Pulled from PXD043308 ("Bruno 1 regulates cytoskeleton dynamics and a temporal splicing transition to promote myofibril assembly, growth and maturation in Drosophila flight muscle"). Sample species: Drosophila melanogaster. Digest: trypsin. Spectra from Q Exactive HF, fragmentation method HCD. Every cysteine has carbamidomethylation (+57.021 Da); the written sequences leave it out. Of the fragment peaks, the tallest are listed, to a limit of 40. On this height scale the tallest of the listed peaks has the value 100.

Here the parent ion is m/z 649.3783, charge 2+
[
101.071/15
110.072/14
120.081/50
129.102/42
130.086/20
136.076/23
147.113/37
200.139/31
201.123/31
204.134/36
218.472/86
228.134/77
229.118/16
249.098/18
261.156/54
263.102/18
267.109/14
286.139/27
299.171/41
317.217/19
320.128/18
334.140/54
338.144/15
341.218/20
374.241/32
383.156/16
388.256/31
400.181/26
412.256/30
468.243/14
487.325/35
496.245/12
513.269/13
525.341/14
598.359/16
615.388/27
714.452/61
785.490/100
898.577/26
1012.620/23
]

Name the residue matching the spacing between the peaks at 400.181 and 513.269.
The spacing comes out at 113.088. That corresponds to leucine or isoleucine (L/I), residue mass 113.084.

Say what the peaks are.
147.11 y1 +K; 261.16 y2 +N; 374.24 y3 +L; 487.33 y4 +L; 615.39 y5 +Q; 714.45 y6 +V; 785.49 y7 +A; 898.58 y8 +L; 1012.62 y9 +N; 286.14 b3 +GDI; 400.18 b4 +N; 513.27 b5 +L; 129.10 y1-H2O; 130.09 y1-NH3; 598.36 y5-NH3; 383.16 b4-NH3; 496.25 b5-NH3; 200.14 IN-CO internal; 201.12 DI-CO internal; 228.13 IN internal; 229.12 DI internal; 299.17 NLA internal; 341.22 INL internal; 412.26 INLA internal; 101.07 immonium Q

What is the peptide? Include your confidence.
1) GDINLAVQLLNK (99%)